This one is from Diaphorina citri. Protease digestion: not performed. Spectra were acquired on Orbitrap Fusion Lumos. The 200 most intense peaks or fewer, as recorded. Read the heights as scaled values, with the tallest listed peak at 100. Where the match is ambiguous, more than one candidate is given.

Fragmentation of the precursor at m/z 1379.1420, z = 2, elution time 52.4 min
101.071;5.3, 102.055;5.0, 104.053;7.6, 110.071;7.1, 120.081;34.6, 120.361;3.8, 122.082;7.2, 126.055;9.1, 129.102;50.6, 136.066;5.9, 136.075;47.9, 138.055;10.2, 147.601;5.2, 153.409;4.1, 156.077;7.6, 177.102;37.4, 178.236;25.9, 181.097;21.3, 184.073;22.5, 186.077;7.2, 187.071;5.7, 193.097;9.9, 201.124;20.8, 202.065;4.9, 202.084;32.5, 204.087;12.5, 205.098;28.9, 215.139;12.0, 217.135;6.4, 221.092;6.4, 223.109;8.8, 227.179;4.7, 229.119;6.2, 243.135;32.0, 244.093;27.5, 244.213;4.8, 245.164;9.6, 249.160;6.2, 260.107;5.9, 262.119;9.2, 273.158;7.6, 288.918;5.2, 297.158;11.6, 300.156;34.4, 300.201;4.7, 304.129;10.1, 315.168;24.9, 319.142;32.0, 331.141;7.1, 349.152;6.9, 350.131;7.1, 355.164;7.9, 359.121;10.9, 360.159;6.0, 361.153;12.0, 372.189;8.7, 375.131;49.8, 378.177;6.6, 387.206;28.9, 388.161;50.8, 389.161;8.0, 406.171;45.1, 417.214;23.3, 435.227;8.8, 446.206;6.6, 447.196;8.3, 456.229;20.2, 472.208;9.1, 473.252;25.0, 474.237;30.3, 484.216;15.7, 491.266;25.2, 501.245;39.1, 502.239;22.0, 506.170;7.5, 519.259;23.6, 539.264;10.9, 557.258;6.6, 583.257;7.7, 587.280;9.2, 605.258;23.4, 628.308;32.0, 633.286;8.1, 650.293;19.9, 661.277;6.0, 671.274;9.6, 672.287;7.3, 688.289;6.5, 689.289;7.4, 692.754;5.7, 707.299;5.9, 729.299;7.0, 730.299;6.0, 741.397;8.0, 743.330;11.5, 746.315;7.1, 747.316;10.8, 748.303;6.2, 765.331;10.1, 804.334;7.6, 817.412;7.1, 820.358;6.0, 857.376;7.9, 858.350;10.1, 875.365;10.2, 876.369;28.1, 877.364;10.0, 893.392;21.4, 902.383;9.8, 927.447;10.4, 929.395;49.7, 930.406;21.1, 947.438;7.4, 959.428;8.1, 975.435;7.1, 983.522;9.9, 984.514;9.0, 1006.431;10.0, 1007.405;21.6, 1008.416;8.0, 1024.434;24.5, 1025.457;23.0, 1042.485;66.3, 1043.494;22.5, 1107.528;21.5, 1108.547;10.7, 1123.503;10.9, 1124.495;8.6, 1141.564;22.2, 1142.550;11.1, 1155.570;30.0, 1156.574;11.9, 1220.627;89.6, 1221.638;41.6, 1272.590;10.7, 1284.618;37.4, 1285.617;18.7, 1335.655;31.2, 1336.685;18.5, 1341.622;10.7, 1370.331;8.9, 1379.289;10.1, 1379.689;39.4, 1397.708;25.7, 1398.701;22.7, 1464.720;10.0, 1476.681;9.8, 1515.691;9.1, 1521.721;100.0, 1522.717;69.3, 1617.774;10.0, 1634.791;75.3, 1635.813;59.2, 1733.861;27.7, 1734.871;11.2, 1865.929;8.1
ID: GFNSLMDQMVLGEDLRNEDLLEGY-[Amidated] (0.99)
Monoisotopic mass: 2756.2786 Da
Precursor mass error: -3.3 ppm
Backbone bonds with an ion: 16 of 23
Stretches of unproven order: G1-F2, R16-E18, D19-G23
Assignments: 101.071 (Imm-Q), 102.055 (Imm-E), 104.053 (Imm-M), 120.081 (Imm-F), 136.075 (Imm-Y), 177.102 (a(2)), 181.097 (y(1)), 184.073 (internal NS-H2O), 187.071 (internal GE), 201.124 (internal SL), 202.084 (internal NS), 205.098 (b(2)), 215.139 (internal LE-CO), 229.119 (internal DL), 243.135 (internal LE), 244.093 (internal DQ), 260.107 (internal QM), 262.119 (internal FN), 297.158 (internal NSL-H2O), 300.156 (internal LGE), 315.168 (internal NSL), 319.142 (b(3)), 349.152 (y(3)-H2O), 359.121 (internal NED), 360.159 (internal LMD), 375.131 (internal MDQ), 378.177 (a(4)), 388.161 (b(4)-H2O), 389.161 (b(4)-H2O M+1), 406.171 (b(4)), 446.206 (internal NSLM), 472.208 (internal NEDL), 491.266 (a(5)), 501.245 (b(5)-H2O), 502.239 (b(5)-NH3), 519.259 (b(5)), 650.293 (b(6)), 747.316 (b(7)-H2O), 748.303 (b(7)-NH3), 765.331 (b(7)), 875.365 (b(8)-H2O), 876.369 (b(8)-NH3), 893.392 (b(8)), 1006.431 (b(9)-H2O), 1007.405 (b(9)-NH3), 1008.416 (b(9)-NH3 M+1), 1024.434 (b(9)), 1025.457 (b(18)++), 1107.528 (y(9)), 1123.503 (b(10)), 1220.627 (y(10)), 1221.638 (y(10) M+1), 1335.655 (y(11)), 1341.622 (y(23)-H2O++), 1464.720 (y(12)), 1521.721 (y(13)), 1522.717 (y(13) M+1), 1617.774 (y(14)-NH3), 1634.791 (y(14)), 1733.861 (y(15)), 1734.871 (y(15) M+1)